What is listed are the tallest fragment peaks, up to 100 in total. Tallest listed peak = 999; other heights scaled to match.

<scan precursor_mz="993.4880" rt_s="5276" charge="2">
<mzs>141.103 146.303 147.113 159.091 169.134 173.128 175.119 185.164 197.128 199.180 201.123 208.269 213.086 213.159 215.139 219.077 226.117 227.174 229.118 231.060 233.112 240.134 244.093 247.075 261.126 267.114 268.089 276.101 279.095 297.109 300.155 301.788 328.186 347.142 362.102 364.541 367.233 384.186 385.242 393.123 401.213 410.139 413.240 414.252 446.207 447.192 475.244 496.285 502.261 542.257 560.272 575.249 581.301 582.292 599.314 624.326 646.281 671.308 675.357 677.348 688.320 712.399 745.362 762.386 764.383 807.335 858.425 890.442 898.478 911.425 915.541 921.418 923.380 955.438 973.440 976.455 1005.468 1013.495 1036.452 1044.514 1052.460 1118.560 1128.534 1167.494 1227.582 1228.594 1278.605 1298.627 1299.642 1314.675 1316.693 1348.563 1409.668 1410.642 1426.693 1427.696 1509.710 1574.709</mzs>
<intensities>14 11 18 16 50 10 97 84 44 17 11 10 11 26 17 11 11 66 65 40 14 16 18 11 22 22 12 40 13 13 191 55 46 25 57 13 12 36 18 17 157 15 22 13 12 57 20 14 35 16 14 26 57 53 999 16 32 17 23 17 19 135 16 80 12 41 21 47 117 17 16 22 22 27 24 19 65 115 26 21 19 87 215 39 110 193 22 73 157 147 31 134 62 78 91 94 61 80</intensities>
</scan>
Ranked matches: {"IDALM[Oxidation]QAVDDWIPTPER": 0.99}
Chemical formula: C87H136N22O29S; Monoisotopic mass: 1984.9564 Da; Error: +2.5 ppm; Share of listed intensity explained: 56%; Source protein: Elongation factor Tu (SMACR_02588, A0A8S8ZRP3); Measured neutral mass: 1984.961 Da
Peak labels: immonium W = 159.091; y1 = 175.119; a2 = 201.123; b2 = 229.118; internal DD = 231.060; internal LM[Oxidation] = 261.126; internal M[Oxidation]Q = 276.101; b3 = 300.155; y3-NH3 = 384.186; a4 = 385.242; y3 = 401.213; b4 = 413.240; internal M[Oxidation]QAV = 446.207; internal DALM[Oxidation] = 447.192; y4 = 502.261; b5-H2O = 542.257; b5 = 560.272; y5-H2O = 581.301; y5-NH3 = 582.292; y5 = 599.314; b6-NH3 = 671.308; b6 = 688.320; y6 = 712.399; b8 = 858.425; y7 = 898.478; b9-H2O = 955.438; y8 = 1013.495; y9 = 1128.534; y10 = 1227.582; y11 = 1298.627; y12-NH3 = 1409.668; y12 = 1426.693; y12 iso1 = 1427.696

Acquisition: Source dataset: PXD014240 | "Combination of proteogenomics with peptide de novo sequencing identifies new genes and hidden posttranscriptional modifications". The specimen is from Sordaria macrospora. Sample conditions: strain: R19027 (wild type); genotype: wild type; genome: PRJNA391581; material: mycelium; time: 7 days; medium: BMM liquid medium; method: trypsin digestion, pH 8. Enzyme used for proteolysis: trypsin.